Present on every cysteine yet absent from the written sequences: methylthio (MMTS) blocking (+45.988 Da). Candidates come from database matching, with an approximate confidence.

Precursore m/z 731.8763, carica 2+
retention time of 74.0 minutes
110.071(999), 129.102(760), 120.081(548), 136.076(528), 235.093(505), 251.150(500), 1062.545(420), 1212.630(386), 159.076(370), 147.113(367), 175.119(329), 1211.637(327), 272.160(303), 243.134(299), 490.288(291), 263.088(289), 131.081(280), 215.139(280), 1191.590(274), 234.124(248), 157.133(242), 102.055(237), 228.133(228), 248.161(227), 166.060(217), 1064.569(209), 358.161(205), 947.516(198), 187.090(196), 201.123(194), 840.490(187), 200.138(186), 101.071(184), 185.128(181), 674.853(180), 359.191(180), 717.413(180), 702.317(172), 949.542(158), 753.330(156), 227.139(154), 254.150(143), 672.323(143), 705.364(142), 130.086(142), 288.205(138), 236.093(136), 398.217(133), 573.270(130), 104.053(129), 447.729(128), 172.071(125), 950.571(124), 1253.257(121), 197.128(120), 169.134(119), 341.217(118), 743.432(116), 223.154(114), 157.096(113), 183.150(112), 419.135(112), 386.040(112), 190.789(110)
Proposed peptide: SALEDMVNILETK (confidence 0.99)
PTMs: none; Chemical formula: C62H107N15O23S; Error: -0.3 ppm; Share of listed intensity explained: 32%; Backbone bonds with an ion: 8 of 12; Protein's organism: Diaphorina citri
Peak labels: 102.055 immonium E; 104.053 immonium M; 129.102 y1-H2O; 130.086 y1-NH3; 131.081 a2; 147.113 y1; 159.076 b2; 248.161 y2; 254.150 b3-H2O; 272.160 b3; 341.217 int. NIL; 358.161 int. LED; 359.191 y3-H2O; 490.288 y4; 717.413 y6; 947.516 y8; 1062.545 y9; 1191.590 y10

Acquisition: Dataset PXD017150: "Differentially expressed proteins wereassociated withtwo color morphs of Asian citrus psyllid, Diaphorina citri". Species sampled: Diaphorina citri. Enzymatic digestion was performed using trypsin. The spectra were recorded on Q Exactive.